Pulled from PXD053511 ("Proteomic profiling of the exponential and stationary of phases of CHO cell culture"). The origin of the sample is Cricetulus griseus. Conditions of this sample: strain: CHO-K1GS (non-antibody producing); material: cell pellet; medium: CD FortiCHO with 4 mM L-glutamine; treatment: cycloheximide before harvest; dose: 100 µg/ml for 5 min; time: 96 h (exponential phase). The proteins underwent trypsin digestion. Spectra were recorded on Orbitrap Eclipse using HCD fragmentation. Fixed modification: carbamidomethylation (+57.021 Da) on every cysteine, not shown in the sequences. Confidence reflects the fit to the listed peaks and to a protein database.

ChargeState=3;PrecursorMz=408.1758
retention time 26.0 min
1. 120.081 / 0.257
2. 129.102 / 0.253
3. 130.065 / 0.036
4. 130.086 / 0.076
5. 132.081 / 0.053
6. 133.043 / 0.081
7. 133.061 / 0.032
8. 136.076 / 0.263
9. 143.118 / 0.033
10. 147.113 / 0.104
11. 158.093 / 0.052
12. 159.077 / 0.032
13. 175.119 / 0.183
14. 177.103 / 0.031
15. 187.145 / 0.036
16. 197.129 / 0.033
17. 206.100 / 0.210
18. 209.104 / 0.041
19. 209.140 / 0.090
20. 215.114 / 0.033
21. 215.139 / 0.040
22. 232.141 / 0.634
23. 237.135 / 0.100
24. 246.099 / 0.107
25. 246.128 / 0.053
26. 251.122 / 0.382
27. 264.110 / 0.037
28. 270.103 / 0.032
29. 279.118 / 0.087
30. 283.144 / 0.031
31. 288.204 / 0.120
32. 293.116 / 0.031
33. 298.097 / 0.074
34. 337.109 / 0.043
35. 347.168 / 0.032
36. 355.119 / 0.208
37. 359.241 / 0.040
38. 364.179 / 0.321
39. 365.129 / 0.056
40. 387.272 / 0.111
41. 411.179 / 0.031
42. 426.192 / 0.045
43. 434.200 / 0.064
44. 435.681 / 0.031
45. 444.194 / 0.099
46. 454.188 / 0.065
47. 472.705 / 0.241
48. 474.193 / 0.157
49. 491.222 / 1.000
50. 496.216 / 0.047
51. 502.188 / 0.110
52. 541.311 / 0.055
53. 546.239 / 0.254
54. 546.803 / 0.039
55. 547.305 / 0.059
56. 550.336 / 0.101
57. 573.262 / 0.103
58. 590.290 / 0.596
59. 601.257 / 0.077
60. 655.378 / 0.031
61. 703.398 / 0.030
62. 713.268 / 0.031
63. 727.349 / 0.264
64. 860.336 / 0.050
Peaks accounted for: [(175.119, "y1 +R"), (232.141, "y2 +G"), (347.168, "y3 +D"), (434.200, "y4 +S"), (491.222, "y5 +G"), (590.290, "y6 +V"), (727.349, "y7 +H"), (364.179, "y7^2"), (444.194, "y8^2 +C"), (472.705, "y9^2 +G"), (546.239, "y10^2 +F"), (279.118, "b2 +MF"), (158.093, "y1-17"), (215.114, "y2-17"), (474.193, "y5-17"), (573.262, "y6-17"), (435.681, "y8-17^2"), (251.122, "a2"), (209.140, "int HV-28"), (237.135, "int HV"), (270.103, "int CH-28"), (298.097, "int CH"), (355.119, "int GCH"), (365.129, "int FGC"), (454.188, "int GCHV"), (502.188, "int FGCH"), (120.081, "immonium F"), (133.043, "immonium C(cam)")]
Possible identities:
1. MFGCHVGSDGR [99%]
Modifications: only the fixed ones | Formula: C49H75N17O16S2 | Monoisotopic mass: 1221.5019 Da | Error: +3.0 ppm | Share of listed intensity explained: 70% | Cleavages seen: 10 of 10